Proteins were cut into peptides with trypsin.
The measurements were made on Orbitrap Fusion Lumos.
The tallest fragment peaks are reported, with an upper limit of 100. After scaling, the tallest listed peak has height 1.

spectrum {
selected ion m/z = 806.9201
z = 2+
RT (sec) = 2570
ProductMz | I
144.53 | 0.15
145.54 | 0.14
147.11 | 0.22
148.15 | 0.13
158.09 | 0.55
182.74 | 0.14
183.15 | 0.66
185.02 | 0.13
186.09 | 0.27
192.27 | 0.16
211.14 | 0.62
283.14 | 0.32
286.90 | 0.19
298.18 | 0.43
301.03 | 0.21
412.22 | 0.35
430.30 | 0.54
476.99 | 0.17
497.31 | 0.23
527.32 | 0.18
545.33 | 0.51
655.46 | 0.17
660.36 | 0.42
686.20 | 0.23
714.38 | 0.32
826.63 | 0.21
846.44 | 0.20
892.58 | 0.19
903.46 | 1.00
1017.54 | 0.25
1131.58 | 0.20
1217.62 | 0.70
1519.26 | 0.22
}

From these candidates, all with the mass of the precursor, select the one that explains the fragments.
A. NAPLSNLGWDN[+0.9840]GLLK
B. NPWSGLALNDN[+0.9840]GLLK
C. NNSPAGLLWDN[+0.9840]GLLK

Answer: A, NAPLSNLGWDN[+0.9840]GLLK.

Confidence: 99%
Peaks accounted for:
| m/z | ion |
|---|---|
| 903.46 | y8 |
| 1217.62 | y11 |
| 183.15 | internal-PL-CO |
| 211.14 | internal-PL |
| 158.09 | a2 |
| 430.30 | y4 |
| 545.33 | y5 |
| 298.18 | internal-PLS |
| 660.36 | y6 |
| 412.22 | internal-PLSN |
| 283.14 | b3 |
| 714.38 | y13^2+ |
| 186.09 | b2 |
| 147.11 | y1 |
| 846.44 | y7 |